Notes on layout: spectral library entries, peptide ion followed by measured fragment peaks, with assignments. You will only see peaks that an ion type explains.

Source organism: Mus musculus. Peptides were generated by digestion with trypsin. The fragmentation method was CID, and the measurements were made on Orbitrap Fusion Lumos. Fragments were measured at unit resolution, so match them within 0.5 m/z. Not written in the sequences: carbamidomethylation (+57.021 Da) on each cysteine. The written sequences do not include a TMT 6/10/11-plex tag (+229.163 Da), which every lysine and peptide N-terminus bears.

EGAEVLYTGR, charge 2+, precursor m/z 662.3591
331.20,188 a1
359.16,237 b1
416.23,99 b2
459.24,124 a3
479.21,169 y4-NH3
487.31,218 b3
496.12,188 y4
588.36,120 a4
592.40,89 y5-NH3
598.31,230 b4-H2O
609.37,277 y5
616.47,999 b4
617.31,236 b4 isotope
653.45,786 precursor-H2O++
687.45,76 a5
708.48,562 y6
709.42,66 y6 isotope
715.47,819 b5
716.38,65 b5 isotope
810.59,71 b6-H2O
828.44,973 b6
829.58,122 b6 isotope
837.64,220 y7
890.49,138 y8-H2O
965.56,679 y9
966.53,236 y9 isotope
991.54,455 b7
992.54,189 b7 isotope
1092.52,248 b8
1131.56,64 b9-H2O
1149.63,311 b9
1150.47,78 b9 isotope
Est. probability: 99%

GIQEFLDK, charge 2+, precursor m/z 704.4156
372.28,194 a2
376.29,971 y1
377.29,253 y1 isotope
400.21,204 b2
528.38,262 b3
604.48,202 y3
657.31,258 b4
695.72,747 precursor-H2O++
751.45,180 y4
804.48,283 b5
880.59,248 y5
1008.50,168 y6
1032.55,999 b7
Est. probability: 95%

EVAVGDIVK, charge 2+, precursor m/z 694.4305
331.18,122 a1
359.19,353 b1
360.14,34 b1 isotope
376.20,339 y1
430.30,101 a2
458.31,349 b2
475.39,249 y2
501.34,39 a3
529.35,475 b3
530.45,51 b3 isotope
588.43,999 y3
589.37,87 y3 isotope
600.40,84 a4
628.39,524 b4
629.37,57 b4 isotope
703.41,106 y4
704.25,24 y4 isotope
760.48,585 y5
761.42,85 y5 isotope
800.44,930 b6
801.41,113 b6 isotope
859.51,328 y6
860.55,32 y6 isotope
913.54,218 b7
914.62,37 b7 isotope
930.60,449 y7
931.66,62 y7 isotope
1012.61,237 b8
1013.53,48 b8 isotope
1029.64,326 y8
1030.61,78 y8 isotope
Est. probability: 99%

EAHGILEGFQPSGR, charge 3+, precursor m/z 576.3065
284.25,171 b3++
312.79,604 b4++
359.27,48 b1
369.40,623 b5++
416.35,639 y4
417.31,76 y4 isotope
425.79,458 b6++
490.50,999 b7++
495.93,67 y9++
518.99,581 b8++
544.48,481 y5
545.53,90 y5 isotope
552.40,51 y10++
567.32,355 b3
592.51,175 b9++
624.37,128 b4
656.56,608 b10++
691.38,198 y6
692.40,71 y6 isotope
737.41,191 b5
738.45,56 b5 isotope
748.39,605 y7 or b12++
850.51,57 b6
877.43,336 y8
878.42,141 y8 isotope
990.50,224 y9
991.49,107 y9 isotope
Est. probability: 99%